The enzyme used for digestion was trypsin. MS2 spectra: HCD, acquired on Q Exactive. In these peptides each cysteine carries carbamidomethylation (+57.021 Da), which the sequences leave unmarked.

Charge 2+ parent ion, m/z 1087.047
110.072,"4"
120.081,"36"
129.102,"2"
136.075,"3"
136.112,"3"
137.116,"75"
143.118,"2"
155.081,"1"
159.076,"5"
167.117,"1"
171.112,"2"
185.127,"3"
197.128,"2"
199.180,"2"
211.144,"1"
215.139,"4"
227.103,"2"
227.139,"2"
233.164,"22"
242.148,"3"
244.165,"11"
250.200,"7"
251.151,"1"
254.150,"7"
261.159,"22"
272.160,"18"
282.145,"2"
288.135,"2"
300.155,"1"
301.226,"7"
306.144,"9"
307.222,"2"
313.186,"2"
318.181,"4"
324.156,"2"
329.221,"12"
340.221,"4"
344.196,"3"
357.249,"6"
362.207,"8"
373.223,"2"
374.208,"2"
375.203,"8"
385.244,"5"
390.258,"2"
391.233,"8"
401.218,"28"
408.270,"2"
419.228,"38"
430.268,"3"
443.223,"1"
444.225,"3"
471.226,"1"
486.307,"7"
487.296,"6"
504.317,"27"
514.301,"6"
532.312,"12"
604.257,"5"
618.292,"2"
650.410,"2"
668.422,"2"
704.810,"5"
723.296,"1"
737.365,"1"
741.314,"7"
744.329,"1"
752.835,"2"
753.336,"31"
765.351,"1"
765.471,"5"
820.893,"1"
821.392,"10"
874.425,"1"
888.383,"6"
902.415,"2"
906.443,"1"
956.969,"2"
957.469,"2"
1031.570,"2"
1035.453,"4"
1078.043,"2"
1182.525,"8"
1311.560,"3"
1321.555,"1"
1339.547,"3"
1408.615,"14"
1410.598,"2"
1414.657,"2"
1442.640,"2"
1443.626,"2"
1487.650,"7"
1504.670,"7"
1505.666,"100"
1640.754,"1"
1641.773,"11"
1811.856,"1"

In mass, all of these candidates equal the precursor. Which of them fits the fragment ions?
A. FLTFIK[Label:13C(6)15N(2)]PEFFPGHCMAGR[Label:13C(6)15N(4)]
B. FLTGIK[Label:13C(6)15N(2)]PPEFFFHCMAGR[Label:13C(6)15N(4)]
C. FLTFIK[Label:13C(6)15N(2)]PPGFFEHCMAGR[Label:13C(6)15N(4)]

B

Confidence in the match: 99%
Marked peaks: y1 185.127, y2 242.148, y3 313.186, y4 444.225, y5 604.257, y6 741.314, y7 888.383, y8 1035.453, y9 1182.525, y10 1311.560, y11 1408.615, y11++ 704.810, y12 1505.666, y12++ 753.336, y13 1641.773, y13++ 821.392, y15++ 906.443, y16++ 956.969, b2 261.159, b3 362.207, b4 419.228, b5 532.312, b6 668.422, b7 765.471, y1-H2O 167.117, y12-H2O 1487.650, y12-H2O++ 744.329, b3-H2O 344.196, b4-H2O 401.218, b5-H2O 514.301, b6-H2O 650.410, b16-H2O++ 957.469, a2 233.164, a4 391.233, a5 504.317, precursor-H2O++ 1078.043, int(GI-CO) 143.118, int(TG) 159.076, int(GI) 171.112, int(LT-H2O) 197.128, int(LT) 215.139, int(PE) 227.103, int(IK[Label:13C(6)15N(2)]) 250.200, int(LTG-H2O) 254.150, int(LTG) 272.160, int(PPE-H2O) 306.144, int(GIK[Label:13C(6)15N(2)]) 307.222, int(PPE) 324.156, int(LTGI) 385.244, int(TGIK[Label:13C(6)15N(2)]) 408.270, int(PPEF) 471.226, int(PPEFF) 618.292, imm H 110.072, imm F 120.081